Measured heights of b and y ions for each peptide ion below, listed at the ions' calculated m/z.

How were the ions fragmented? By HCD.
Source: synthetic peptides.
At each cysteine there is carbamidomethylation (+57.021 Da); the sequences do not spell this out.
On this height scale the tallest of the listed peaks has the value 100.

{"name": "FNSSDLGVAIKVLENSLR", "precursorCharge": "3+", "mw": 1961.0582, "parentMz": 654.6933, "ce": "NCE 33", "msms": [[175.1190, 9, "y1"], [262.1186, 40, "b2"], [288.2030, 2, "y2"], [349.1506, 7, "b3"], [375.2350, 2, "y3"], [479.7876, 9, "y8++"], [489.2780, 10, "y4"], [536.3297, 6, "y9++"], [571.8482, 16, "y10++"], [616.3377, 1, "b12++"], [618.3206, 17, "y5"], [621.3824, 9, "y11++"], [649.8932, 44, "y12++"], [706.4352, 32, "y13++"], [721.3151, 1, "b7"], [731.4046, 31, "y6"], [763.9487, 37, "y14++"], [794.4225, 2, "b15++"], [807.4647, 36, "y15++"], [830.4730, 33, "y7"], [850.9807, 100, "y16++"], [908.0021, 40, "y17++"], [958.5680, 27, "y8"], [1071.6521, 12, "y9"], [1142.6892, 18, "y10"], [1241.7576, 2, "y11"], [1298.7791, 7, "y12"]]}

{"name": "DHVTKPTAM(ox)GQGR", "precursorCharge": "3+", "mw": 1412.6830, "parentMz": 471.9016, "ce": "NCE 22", "msms": [[253.0931, 100, "b2"], [352.1616, 28, "b3"], [417.2205, 11, "y4"], [453.2092, 4, "b4"], [531.7717, 9, "y10++"], [564.2559, 7, "y5"], [581.3042, 43, "b5"], [833.3934, 4, "y8"]]}

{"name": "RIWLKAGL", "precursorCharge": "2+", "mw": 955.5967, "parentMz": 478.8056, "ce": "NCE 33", "msms": [[132.1019, 29, "y1"], [189.1234, 47, "y2"], [260.1605, 14, "y3"], [270.1924, 7, "b2"], [349.2290, 3, "b5++"], [384.7476, 75, "b6++"], [388.2554, 20, "y4"], [413.2583, 38, "b7++"], [456.2718, 25, "b3"], [501.3395, 4, "y5"], [569.3558, 100, "b4"], [687.4188, 3, "y6"], [697.4508, 91, "b5"], [768.4879, 16, "b6"], [825.5094, 5, "b7"]]}

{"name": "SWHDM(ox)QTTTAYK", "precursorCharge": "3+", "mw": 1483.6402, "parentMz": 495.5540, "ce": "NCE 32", "msms": [[147.1128, 58, "y1"], [263.6059, 7, "b4++"], [274.1186, 20, "b2"], [292.1579, 9, "y5++"], [310.1761, 79, "y2"], [337.1236, 10, "b5++"], [381.2133, 45, "y3"], [401.1529, 6, "b6++"], [411.1775, 29, "b3"], [482.2609, 71, "y4"], [526.2045, 41, "b4"], [583.3086, 100, "y5"], [606.2717, 9, "y10++"], [673.2399, 30, "b5"], [684.3563, 36, "y6"], [801.2985, 13, "b6"], [812.4149, 4, "y7"], [902.3461, 4, "b7"]]}

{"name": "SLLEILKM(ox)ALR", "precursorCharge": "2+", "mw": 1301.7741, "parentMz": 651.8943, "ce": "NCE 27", "msms": [[175.1190, 22, "y1"], [201.1234, 47, "b2"], [288.2030, 7, "y2"], [314.2074, 30, "b3"], [359.2401, 10, "y3"], [430.7729, 11, "y7++"], [443.2500, 59, "b4"], [495.2943, 32, "y8++"], [506.2755, 33, "y4"], [551.8363, 100, "y9++"], [556.3341, 33, "b5"], [608.3783, 7, "y10++"], [634.3705, 59, "y5"], [669.4182, 13, "b6"], [747.4545, 66, "y6"], [797.5131, 5, "b7"], [860.5386, 43, "y7"], [944.5485, 4, "b8"], [989.5812, 42, "y8"], [1015.5856, 5, "b9"], [1102.6653, 22, "y9"], [1128.6697, 10, "b10"]]}

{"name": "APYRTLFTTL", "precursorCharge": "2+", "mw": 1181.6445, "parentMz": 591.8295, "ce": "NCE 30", "msms": [[132.1019, 44, "y1"], [169.0972, 10, "b2"], [233.1496, 100, "y2"], [332.1605, 7, "b3"], [334.1973, 9, "y3"], [351.7003, 6, "b6++"], [425.2345, 11, "b7++"], [475.7584, 9, "b8++"], [481.2657, 5, "y4"], [488.2616, 8, "b4"], [526.2822, 4, "b9++"], [556.3110, 9, "y9++"], [589.3093, 8, "b5"], [702.3933, 44, "b6"], [849.4617, 79, "b7"], [851.4985, 4, "y7"], [950.5094, 55, "b8"], [1014.5618, 12, "y8"], [1051.5571, 24, "b9"], [1111.6146, 2, "y9"]]}

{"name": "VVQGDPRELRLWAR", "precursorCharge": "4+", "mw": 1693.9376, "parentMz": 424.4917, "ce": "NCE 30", "msms": [[175.1190, 2, "y1"], [199.1441, 3, "b2"], [327.2027, 1, "b3"], [399.5719, 100, "y9+++"], [407.7560, 13, "y6++"], [432.2354, 1, "y3"], [499.6075, 20, "y12+++"], [532.6304, 11, "y13+++"], [545.3195, 1, "y4"], [598.8542, 2, "y9++"]]}